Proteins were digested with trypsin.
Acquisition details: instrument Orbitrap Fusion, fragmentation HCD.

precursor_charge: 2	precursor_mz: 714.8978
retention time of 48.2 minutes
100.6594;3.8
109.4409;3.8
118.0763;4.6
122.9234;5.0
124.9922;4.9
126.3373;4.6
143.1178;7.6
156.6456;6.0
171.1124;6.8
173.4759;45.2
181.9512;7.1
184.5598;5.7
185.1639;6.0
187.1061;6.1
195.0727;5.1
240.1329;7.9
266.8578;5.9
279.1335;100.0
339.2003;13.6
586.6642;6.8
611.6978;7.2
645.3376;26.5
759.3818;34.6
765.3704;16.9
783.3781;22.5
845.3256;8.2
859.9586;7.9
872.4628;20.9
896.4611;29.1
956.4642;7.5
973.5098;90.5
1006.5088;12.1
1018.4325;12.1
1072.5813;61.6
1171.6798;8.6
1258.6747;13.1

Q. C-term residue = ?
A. Arginine, i.e. R.

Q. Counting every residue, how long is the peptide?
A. Residues: 13.

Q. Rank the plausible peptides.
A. AVSVVTLNPEMLR - very strong

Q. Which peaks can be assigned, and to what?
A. {"143.1178": "a2", "171.1124": "b2", "187.1061": "internal VS", "240.1329": "b3-H2O", "339.2003": "b4-H2O", "645.3376": "y5", "759.3818": "y6", "872.4628": "y7", "973.5098": "y8", "1072.5813": "y9", "1258.6747": "y11"}